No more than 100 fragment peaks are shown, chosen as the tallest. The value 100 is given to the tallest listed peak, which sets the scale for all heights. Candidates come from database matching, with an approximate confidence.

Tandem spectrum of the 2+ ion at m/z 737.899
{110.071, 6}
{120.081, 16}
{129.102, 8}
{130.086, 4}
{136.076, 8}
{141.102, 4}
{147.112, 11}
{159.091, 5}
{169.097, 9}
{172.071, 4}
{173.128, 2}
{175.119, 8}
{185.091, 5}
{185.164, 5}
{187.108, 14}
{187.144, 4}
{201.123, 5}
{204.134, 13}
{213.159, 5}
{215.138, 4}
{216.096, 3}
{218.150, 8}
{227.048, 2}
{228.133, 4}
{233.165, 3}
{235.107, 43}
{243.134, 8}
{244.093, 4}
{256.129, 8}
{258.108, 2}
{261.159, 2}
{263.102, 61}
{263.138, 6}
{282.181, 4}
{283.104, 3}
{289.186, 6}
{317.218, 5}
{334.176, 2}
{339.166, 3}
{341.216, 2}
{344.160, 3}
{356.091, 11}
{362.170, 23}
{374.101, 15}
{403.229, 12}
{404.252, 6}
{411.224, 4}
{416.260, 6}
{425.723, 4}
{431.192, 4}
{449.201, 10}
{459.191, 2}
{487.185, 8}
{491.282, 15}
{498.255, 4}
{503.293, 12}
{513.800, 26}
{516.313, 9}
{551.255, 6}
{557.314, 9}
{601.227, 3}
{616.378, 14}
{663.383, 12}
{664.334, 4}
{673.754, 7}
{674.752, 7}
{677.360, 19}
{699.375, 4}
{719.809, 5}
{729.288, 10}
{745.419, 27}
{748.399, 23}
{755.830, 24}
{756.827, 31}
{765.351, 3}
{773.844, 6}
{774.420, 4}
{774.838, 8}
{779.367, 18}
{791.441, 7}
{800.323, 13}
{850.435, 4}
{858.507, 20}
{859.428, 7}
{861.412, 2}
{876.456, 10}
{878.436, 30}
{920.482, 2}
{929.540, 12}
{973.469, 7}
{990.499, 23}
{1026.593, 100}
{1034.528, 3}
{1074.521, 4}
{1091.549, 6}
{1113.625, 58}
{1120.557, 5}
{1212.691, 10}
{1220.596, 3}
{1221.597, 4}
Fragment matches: 175.119: y1 +R, 416.260: y4 +GAL, 503.293: y5 +S, 616.378: y6 +L, 745.419: y7 +E, 858.507: y8 +L, 929.540: y9 +A, 1026.593: y10 +P, 513.800: y10²⁺, 1113.625: y11 +S, 557.314: y11²⁺, 1212.691: y12 +V, 263.102: b2 +DF, 362.170: b3 +V, 449.201: b4 +S, 344.160: b3-H2O, 431.192: b4-H2O, 235.107: a2, 334.176: a3, 141.102: PA-CO internal, 169.097: PA internal, 173.128: LS-CO internal, 185.091: SP internal, 187.108: VS internal, 201.123: LS internal, 215.138: LE-CO internal, 216.096: SGA internal, 243.134: LE internal, 256.129: SPA internal, 282.181: PAL internal, 411.224: PALE internal, 120.081: immonium F
Candidates, best first:
1. DFVSPALELSGALR, probability 0.99
Bond coverage: 10 of 13; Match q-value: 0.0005; Protein match: Nidogen-1 (NID1, P14543); Protein positions: 51-64; Cleavage: one end was not made by the enzyme

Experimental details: This sample is of Homo sapiens origin. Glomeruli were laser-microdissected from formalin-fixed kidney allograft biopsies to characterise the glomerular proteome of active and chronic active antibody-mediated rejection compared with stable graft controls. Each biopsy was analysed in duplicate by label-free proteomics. Digestion enzyme: trypsin. Tandem mass spectra were obtained on Orbitrap Fusion Lumos.